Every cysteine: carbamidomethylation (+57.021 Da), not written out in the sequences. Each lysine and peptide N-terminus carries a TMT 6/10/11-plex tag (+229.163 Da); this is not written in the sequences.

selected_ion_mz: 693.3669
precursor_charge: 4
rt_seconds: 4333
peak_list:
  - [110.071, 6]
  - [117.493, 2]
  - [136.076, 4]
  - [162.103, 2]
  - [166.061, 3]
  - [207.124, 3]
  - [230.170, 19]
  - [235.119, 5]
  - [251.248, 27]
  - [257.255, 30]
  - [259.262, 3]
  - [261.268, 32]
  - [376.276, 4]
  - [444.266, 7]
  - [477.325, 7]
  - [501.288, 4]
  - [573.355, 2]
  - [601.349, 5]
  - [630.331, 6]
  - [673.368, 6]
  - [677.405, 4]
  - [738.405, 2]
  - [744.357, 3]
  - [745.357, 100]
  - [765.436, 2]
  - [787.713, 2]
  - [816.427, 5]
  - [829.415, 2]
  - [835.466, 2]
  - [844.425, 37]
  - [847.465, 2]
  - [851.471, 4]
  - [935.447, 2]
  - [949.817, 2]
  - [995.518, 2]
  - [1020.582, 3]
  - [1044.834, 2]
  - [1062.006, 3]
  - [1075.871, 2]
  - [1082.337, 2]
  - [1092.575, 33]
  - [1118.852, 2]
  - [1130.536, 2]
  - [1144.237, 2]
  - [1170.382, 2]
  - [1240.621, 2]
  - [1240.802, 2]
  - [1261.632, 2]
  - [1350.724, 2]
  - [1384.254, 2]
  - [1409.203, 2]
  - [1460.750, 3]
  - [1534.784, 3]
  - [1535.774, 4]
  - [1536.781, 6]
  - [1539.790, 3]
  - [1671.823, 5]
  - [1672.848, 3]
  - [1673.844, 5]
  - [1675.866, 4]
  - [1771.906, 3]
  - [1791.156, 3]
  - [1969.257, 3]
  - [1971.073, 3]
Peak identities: 110.07 = Imm-H; 207.12 = int. PH-CO; 230.17 = whole tag; 235.12 = int. PH; 376.28 = y1; 444.27 = b2; 477.33 = y2; 501.29 = b3; 601.35 = int. GEGK; 630.33 = b4; 677.41 = y4; 745.36 = b5; 816.43 = a6; 835.47 = int. PHGEGK; 844.43 = b6; 851.47 = y6; 995.52 = y8; 1092.58 = y9
ID: VDGEDVPHGEGKPGSSSAETK - 99%
Elemental formula: C109[13C]12H195N28[15N]3O42 | Monoisotopic mass: 2769.4390 Da | Error: -0.2 ppm | Matched intensity: 55% | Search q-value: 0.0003 | Source protein: Laminin, alpha 3/5 (MGAL_10B077704, A0A8B6G9Q8) | Location: 3576-3596 | Observed mass: 2769.438 Da

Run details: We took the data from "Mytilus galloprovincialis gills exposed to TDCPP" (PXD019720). Sample: Mytilus galloprovincialis. Sample details: run type: fraction series; material: gills; mixed conditions: control, solvent control (acetone) and TDCPP 10 µg/L at 7 and 28 days; extract: high pH reversed-phase peptide fraction; fraction: fraction 4. The proteins were cleaved with trypsin. MS instrument: LTQ Orbitrap Elite.